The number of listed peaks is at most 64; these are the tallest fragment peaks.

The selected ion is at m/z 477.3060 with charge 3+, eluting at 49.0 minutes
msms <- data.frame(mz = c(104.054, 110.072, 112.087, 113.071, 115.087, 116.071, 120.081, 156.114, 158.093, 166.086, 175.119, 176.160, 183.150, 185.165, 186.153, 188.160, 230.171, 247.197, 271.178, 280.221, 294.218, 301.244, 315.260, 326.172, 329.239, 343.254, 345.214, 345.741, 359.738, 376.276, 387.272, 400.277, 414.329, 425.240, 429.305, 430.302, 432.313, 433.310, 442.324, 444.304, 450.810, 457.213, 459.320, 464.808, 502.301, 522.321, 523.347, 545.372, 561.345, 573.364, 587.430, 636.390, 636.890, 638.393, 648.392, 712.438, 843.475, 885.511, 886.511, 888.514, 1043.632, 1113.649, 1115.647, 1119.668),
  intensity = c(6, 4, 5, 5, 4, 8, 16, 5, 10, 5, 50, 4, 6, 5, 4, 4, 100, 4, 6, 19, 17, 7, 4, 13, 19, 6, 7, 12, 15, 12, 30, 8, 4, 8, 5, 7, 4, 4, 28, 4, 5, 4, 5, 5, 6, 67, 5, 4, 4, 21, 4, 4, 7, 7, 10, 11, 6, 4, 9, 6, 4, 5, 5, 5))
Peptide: [TMT6plex]-K[TMT6plex]MPLDVLR
Reliability: very high
Other contenders: none in contention
Modified residues: a TMT 6/10/11-plex tag on the N-terminus and a TMT 6/10/11-plex tag on K1
Molecular formula: C59[13C]8H118N14[15N]2O15S
Calculated monoisotopic mass: 1428.8892 Da
Cleavages seen: 5 of 7
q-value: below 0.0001
Species: Mus musculus
Residues whose order the peaks leave open: P3-L4, V6-L7
Peak assignments: 175.119 -> y1 +R, 387.272 -> y3 +VL, 502.301 -> y4 +D, 712.438 -> y6 +PL, 843.475 -> y7 +M, 587.430 -> b1 +[TMT6plex]-K[TMT6plex], 294.218 -> b1^2, 359.738 -> b2^2 +M, 464.808 -> b4^2 +PL, 1043.632 -> b5 +D, 522.321 -> b5^2, 158.093 -> y1-NH3, 271.178 -> y2-NH3, 326.172 -> internal PLD, 425.240 -> internal PLDV, 457.213 -> internal MPLD, 104.054 -> M immonium, 112.087 -> R-NH3 immonium, 230.171 -> intact tag

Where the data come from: Organism(s): Mus musculus. Experimental condition: material: skeletal muscle. For digestion, trypsin was used. Mass spectrometer: Q Exactive HF.